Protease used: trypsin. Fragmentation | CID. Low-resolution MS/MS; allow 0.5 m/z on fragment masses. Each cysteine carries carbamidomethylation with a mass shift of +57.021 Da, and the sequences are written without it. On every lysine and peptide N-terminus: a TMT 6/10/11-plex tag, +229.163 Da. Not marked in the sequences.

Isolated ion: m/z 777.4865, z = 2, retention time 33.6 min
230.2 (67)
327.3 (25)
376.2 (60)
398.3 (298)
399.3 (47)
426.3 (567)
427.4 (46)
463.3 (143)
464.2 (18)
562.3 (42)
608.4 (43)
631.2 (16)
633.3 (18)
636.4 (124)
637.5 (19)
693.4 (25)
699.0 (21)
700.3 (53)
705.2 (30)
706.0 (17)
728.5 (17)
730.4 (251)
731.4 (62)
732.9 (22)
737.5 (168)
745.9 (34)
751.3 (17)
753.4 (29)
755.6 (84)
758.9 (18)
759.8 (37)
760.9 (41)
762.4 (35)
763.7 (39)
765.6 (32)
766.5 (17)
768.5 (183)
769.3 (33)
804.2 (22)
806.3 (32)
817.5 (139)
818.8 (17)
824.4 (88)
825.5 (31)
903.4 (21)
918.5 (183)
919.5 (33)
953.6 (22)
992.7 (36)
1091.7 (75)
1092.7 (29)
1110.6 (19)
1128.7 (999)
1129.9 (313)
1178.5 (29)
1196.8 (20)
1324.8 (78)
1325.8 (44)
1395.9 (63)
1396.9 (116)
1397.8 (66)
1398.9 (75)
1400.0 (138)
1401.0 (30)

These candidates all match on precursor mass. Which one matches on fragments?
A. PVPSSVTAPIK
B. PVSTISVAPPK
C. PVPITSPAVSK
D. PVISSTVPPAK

It's C: PVPITSPAVSK. Tally of matched b and y ions: 6 for A, 5 for B, 16 for C and 5 for D.

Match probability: 99%
Labelled peaks:
* 1128.7 = y9
* 426.3 = b2
* 1129.9 = y9 isotope
* 398.3 = a2
* 730.4 = y5
* 768.5 = prec-H2O++
* 918.5 = y7
* 737.5 = b5
* 463.3 = y2
* 817.5 = y6
* 636.4 = b4
* 824.4 = b6
* 1091.7 = b9
* 731.4 = y5 isotope
* 376.2 = y1
* 427.4 = b2 isotope
* 608.4 = a4
* 562.3 = y3
* 992.7 = b8
* 919.5 = y7 isotope
* 825.5 = b6 isotope
* 1092.7 = b9 isotope
* 327.3 = b1
* 637.5 = b4 isotope
* 1110.6 = y9-H2O
* 464.2 = y2 isotope
* 633.3 = y4